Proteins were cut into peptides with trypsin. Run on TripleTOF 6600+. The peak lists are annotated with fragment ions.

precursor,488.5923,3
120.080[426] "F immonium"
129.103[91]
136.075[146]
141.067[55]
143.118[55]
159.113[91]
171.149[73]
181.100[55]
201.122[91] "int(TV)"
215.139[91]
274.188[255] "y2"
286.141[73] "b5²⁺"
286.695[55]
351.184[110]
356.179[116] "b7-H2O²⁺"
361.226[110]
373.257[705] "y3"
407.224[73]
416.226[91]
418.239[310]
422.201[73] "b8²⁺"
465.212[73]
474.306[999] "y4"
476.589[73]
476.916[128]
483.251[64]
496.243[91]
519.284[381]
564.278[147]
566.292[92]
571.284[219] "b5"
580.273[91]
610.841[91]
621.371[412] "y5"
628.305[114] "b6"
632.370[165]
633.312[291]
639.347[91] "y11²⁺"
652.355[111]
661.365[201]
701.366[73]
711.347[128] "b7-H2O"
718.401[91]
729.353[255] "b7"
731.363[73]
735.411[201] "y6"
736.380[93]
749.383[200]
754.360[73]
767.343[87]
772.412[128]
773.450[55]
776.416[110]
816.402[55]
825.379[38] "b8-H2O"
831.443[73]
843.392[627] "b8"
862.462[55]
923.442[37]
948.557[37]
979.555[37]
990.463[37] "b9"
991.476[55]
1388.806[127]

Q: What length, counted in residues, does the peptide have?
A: 13 residues.

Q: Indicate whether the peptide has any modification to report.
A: None to report.

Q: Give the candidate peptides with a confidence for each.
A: ADRVEGTNFTVVR (confidence 99%)

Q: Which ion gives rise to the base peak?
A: The signal at m/z 474.306 corresponds to y4, namely the last 4 residues (TVVR), charge 1+.

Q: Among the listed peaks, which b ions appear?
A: b5, b6, b7, b8 and b9.

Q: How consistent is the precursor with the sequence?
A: The m/z calculates to 488.5916, so the error is +1.5 ppm.